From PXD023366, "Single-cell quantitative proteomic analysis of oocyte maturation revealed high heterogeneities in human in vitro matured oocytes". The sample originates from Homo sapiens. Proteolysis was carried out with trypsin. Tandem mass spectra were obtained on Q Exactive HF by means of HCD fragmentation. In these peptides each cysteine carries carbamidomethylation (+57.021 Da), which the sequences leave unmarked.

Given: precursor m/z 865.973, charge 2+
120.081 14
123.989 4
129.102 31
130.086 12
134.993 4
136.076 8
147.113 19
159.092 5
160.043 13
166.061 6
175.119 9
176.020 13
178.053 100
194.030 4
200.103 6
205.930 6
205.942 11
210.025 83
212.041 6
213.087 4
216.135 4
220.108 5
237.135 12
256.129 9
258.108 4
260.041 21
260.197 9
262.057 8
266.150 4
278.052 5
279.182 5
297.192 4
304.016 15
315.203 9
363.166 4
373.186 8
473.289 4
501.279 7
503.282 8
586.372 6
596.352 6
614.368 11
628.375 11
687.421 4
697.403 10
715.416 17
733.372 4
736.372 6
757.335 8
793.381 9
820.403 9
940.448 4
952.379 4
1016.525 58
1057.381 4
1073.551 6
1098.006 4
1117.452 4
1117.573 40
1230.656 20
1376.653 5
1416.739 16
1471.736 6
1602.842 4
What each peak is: 129.10 = y1-H2O, 130.09 = y1-NH3, 147.11 = y1, 159.09 = W immonium, 216.14 = b2, 260.20 = y2, 297.19 = b3-H2O, 315.20 = b3, 373.19 = internal-SVW, 473.29 = a4, 501.28 = b4, 503.28 = y4, 586.37 = a5, 596.35 = b5-H2O, 614.37 = b5, 687.42 = a6, 697.40 = b6-H2O, 715.42 = b6, 733.37 = y6, 736.37 = b13++, 820.40 = y7, 1016.53 = y9, 1117.57 = y10, 1230.66 = y11, 1416.74 = y12, 1471.74 = b13, 1602.84 = y14
Possible peptides: {"KSVWLTPVSTENEIK": "99%"}
Chemical formula: C78H127N19O25
Calculated mass: 1729.9251 Da
Explained intensity: 43%
Protein match: Oocyte-secreted protein 2 (OOSP2, Q86WS3)
Protein's organism: Homo sapiens